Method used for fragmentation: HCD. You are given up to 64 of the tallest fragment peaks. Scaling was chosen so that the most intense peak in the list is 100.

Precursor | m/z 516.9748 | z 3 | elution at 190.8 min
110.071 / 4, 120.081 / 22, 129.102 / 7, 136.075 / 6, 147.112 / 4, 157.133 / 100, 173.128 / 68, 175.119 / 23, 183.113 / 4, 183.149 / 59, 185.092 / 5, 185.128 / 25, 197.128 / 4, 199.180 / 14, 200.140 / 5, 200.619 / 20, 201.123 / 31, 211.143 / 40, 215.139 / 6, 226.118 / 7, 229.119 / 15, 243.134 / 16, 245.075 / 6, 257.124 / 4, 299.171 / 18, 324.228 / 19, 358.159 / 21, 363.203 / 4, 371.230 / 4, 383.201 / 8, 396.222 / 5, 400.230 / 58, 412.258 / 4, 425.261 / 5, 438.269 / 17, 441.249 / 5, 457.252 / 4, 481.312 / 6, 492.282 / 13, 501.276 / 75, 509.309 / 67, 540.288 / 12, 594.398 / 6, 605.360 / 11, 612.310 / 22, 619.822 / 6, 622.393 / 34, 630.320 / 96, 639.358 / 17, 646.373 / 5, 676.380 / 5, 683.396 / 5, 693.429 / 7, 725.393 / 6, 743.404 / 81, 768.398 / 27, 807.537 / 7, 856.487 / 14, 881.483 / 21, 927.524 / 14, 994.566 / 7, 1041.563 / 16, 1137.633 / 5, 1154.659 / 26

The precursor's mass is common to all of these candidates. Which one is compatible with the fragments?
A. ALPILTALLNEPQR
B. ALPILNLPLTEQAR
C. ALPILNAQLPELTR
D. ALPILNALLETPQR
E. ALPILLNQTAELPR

D (ALPILNALLETPQR).

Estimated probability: 99%
Fragment matches:
- 157.133: a(2)
- 630.320: y(5)
- 743.404: y(6)
- 501.276: y(4)
- 509.309: int(PILNA)
- 183.149: int(LP-CO)
- 400.230: y(3)
- 211.143: int(LP)
- 622.393: b(6)
- 1154.659: y(10)
- 185.128: b(2)
- 175.119: y(1)
- 612.310: y(5)-H2O
- 200.619: y(3)²⁺
- 324.228: int(LPI)
- 299.171: int(LNA)
- 438.269: int(PILN)
- 243.134: int(LE)
- 1041.563: y(9)
- 856.487: y(7)
- 927.524: y(8)
- 605.360: b(6)-NH3
- 383.201: y(3)-NH3
- 693.429: b(7)
- 226.118: int(PQ)
- 594.398: a(6)
- 215.139: int(LE-CO)
- 725.393: y(6)-H2O
- 1137.633: y(10)-NH3
- 412.258: int(ILNA)
- 363.203: y(6)-H2O²⁺
Further peaks fit a co-eluting peptide: SLLDELLEVDHIR, charge 3, m/z 517.95; its peaks: b(2) 201.123, y(3) 425.261, y(4) 540.288, y(5) 639.358, y(6) 768.398, y(7) 881.483, y(8) 994.566